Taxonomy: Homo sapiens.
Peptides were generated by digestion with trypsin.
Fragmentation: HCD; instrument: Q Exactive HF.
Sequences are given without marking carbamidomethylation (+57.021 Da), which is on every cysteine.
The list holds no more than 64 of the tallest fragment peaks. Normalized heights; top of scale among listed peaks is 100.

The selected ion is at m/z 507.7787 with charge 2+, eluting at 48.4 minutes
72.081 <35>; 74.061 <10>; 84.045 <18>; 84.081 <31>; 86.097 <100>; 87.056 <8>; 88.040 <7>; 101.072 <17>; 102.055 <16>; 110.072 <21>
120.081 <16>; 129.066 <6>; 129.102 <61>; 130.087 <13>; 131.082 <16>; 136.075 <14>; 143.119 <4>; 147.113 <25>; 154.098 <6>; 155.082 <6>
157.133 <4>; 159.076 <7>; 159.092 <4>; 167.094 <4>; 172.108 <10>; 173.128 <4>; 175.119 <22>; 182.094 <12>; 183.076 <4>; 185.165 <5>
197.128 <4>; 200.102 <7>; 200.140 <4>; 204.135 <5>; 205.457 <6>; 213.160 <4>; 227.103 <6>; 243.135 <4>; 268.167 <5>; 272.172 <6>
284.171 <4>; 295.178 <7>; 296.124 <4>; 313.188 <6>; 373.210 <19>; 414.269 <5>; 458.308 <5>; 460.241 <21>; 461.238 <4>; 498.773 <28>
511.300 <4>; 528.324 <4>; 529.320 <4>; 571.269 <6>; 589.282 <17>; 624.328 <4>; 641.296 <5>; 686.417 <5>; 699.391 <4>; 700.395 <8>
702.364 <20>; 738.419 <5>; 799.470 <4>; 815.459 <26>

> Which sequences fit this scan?
QAILESPEK (99%)

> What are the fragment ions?
84.05 is imm. E-H2O; 84.08 is imm. K-NH3; 86.10 is imm. L/I; 101.07 is a1; 102.06 is imm. E; 129.10 is y1-H2O; 130.09 is y1-NH3; 147.11 is y1; 172.11 is a2; 182.09 is b2-H2O; 183.08 is b2-NH3; 200.10 is b2; 227.10 is int. PE; 243.14 is int. LE; 295.18 is b3-H2O; 313.19 is b3; 373.21 is y3; 460.24 is y4; 498.77 is precursor-H2O++; 571.27 is y5-H2O; 589.28 is y5; 624.33 is b6-H2O; 702.36 is y6; 815.46 is y7

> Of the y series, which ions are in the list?
y1, y3, y4, y5, y6 and y7.